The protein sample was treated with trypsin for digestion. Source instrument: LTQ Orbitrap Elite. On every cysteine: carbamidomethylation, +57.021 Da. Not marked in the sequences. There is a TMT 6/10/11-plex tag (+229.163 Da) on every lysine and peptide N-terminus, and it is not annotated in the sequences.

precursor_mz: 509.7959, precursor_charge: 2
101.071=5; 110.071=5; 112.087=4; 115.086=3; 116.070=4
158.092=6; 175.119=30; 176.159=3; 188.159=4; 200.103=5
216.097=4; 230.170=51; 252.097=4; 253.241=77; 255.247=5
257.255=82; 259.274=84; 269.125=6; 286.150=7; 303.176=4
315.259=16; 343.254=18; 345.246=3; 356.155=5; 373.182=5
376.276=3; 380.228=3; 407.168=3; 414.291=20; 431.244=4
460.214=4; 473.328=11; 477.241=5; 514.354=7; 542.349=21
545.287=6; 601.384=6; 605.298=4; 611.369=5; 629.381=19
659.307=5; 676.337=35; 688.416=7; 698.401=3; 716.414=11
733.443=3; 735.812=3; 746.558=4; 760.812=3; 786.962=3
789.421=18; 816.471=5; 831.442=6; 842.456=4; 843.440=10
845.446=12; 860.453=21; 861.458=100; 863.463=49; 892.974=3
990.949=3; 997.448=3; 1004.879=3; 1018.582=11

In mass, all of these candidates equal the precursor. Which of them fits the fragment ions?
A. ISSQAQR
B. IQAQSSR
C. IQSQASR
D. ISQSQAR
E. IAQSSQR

Which one? E, IAQSSQR. Count of matched b and y ions: 5 for A, 5 for B, 3 for C, 3 for D and 10 for E.

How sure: 0.99
Matched peaks: 175.119 is y1, 303.176 is y2, 477.241 is y4, 605.298 is y5, 676.337 is y6, 343.254 is b1, 414.291 is b2, 542.349 is b3, 629.381 is b4, 716.414 is b5, 158.092 is y1-NH3, 286.150 is y2-NH3, 373.182 is y3-NH3, 460.214 is y4-NH3, 659.307 is y6-NH3, 611.369 is b4-H2O, 698.401 is b5-H2O, 315.259 is a1, 514.354 is a3, 601.384 is a4, 688.416 is a5, 1018.582 is p, 101.071 is Imm-Q, 112.087 is Imm-R-NH3, 230.170 is cleaved tag